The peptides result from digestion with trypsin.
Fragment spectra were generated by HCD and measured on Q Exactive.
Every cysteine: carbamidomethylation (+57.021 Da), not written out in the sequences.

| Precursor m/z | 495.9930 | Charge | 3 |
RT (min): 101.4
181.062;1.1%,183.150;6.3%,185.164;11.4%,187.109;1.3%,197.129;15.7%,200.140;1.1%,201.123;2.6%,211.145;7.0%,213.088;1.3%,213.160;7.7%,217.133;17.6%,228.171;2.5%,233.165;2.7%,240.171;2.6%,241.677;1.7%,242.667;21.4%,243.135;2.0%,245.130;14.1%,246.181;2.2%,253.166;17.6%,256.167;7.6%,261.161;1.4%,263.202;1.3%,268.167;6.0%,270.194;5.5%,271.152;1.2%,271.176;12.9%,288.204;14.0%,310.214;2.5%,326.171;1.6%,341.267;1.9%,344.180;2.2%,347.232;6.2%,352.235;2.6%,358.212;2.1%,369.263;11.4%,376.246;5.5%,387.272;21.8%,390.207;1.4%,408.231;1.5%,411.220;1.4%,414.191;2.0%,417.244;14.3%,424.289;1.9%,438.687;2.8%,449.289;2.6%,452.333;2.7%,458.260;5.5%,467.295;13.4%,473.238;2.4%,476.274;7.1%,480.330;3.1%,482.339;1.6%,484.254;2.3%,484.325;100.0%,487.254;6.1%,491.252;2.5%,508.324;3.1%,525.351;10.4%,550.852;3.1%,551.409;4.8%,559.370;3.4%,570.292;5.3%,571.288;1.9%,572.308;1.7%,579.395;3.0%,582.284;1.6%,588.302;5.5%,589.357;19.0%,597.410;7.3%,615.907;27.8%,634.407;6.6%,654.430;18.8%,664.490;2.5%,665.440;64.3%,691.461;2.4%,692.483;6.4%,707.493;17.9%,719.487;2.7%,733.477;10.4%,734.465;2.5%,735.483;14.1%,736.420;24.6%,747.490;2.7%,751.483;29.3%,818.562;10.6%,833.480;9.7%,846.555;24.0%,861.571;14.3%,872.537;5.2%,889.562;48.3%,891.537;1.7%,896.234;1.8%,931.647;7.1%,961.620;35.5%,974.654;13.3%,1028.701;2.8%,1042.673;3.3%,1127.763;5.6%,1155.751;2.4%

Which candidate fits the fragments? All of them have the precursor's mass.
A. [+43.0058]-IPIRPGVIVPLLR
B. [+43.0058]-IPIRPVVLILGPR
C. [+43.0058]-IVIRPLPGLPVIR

C.

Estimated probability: 90%
Annotated peaks:
ion	m/z
int(PL-CO)	183.15
int(VI-CO)	185.16
int(PV)	197.13
int(PL)	211.15
int(VI)	213.16
a2	228.17
y4^2+	242.67
b2	256.17
int(LPG)	268.17
y2-H2O	270.19
y2-NH3	271.18
y2	288.20
int(LPV)	310.21
y3-H2O	369.26
y7^2+	376.25
y3	387.27
y4-NH3	467.30
int(IRPL)	480.33
y4	484.33
b4-NH3	508.32
b4	525.35
y10-NH3^2+	550.85
y10^2+	559.37
y5	597.41
y11^2+	615.91
y6	654.43
y12^2+	665.44
a6	707.49
b6	735.48
y7	751.48
a8	861.57
b8-NH3	872.54
b8	889.56
y9	961.62